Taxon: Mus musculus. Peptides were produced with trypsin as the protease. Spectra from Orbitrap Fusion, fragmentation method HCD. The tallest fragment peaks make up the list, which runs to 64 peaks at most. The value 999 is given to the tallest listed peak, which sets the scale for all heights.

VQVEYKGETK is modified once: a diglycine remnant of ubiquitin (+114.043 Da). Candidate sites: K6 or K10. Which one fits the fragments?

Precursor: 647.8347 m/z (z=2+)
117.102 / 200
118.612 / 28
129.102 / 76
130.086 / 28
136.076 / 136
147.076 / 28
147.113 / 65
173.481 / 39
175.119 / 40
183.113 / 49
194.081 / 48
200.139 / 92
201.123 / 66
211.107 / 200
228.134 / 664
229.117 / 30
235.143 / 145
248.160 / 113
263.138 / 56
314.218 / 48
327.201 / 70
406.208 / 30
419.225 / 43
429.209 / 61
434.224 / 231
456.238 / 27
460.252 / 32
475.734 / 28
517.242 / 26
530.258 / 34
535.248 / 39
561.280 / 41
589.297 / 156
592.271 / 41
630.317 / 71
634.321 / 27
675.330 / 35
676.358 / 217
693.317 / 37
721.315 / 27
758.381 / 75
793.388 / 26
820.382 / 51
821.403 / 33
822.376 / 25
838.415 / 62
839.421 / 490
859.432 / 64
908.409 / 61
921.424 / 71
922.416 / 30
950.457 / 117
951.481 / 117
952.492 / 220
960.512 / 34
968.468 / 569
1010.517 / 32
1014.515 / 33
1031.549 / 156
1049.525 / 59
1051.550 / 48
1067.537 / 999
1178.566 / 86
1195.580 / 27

The modification is on K6: VQVEYK(+114.04)GETK. K6, not K10, is consistent with y1 at 147.113, y2 at 248.160 and y4 at 434.224.

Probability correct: 99%
Peak annotations: 129.102: y1-H2O, 130.086: y1-NH3, 136.076: imm(Y), 147.113: y1, 200.139: a2, 201.123: internal VE-CO, 211.107: b2-NH3, 228.134: b2, 229.117: internal VE, 248.160: y2, 327.201: b3, 406.208: internal YK(+114.04), 429.209: internal K(+114.04)GE, 434.224: y4, 475.734: y7-H2O++, 517.242: internal EYK(+114.04)-H2O, 530.258: internal K(+114.04)GET, 535.248: internal EYK(+114.04), 589.297: y9-H2O++, 592.271: internal EYK(+114.04)G, 634.321: internal VEYK(+114.04), 676.358: y5, 839.421: y6, 950.457: y7-H2O, 968.468: y7, 1049.525: y8-H2O, 1067.537: y8, 1178.566: y9-NH3